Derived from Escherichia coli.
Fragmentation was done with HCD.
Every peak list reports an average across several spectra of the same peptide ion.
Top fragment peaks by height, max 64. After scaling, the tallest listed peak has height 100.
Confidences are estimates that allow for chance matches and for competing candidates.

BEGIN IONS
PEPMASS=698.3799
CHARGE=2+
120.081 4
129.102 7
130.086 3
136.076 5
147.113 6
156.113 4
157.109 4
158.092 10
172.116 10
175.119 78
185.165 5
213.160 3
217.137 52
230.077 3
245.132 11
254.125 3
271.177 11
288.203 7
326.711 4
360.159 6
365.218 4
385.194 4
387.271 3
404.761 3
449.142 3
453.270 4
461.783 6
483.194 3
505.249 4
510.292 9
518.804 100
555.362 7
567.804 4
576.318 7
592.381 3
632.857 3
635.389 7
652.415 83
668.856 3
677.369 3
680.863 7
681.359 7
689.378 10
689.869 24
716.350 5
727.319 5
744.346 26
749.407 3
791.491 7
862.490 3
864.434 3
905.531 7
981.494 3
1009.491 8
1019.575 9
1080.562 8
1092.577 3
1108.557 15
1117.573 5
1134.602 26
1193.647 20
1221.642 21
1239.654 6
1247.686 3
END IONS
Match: MIDNNRPPAVLR (99%)
Modified residues: none
Molecular formula: C59H102N20O17S
Protein's organism: Escherichia coli
Peak annotations: 157.109 = y1-H2O, 158.092 = y1-NH3, 175.119 = y1, 185.165 = int. VL-CO, 213.160 = int. VL, 217.137 = a2, 230.077 = int. DN, 245.132 = b2, 271.177 = y2-NH3, 288.203 = y2, 326.711 = y6++, 360.159 = b3, 365.218 = int. PPAV, 385.194 = int. NNR, 387.271 = y3, 404.761 = y7++, 453.270 = y8-NH3++, 461.783 = y8++, 505.249 = b9++, 510.292 = y9-NH3++, 518.804 = y9++, 555.362 = y5, 567.804 = y10-NH3++, 576.318 = y10++, 632.857 = y11++, 635.389 = y6-NH3, 652.415 = y6, 689.378 = prec-H2O++, 689.869 = prec-NH3++, 716.350 = a6, 727.319 = b6-NH3, 744.346 = b6, 791.491 = y7-NH3, 905.531 = y8-NH3, 981.494 = a9, 1009.491 = b9, 1019.575 = y9-NH3, 1080.562 = a10, 1108.557 = b10, 1134.602 = y10-NH3, 1193.647 = a11, 1221.642 = b11, 1247.686 = y11-NH3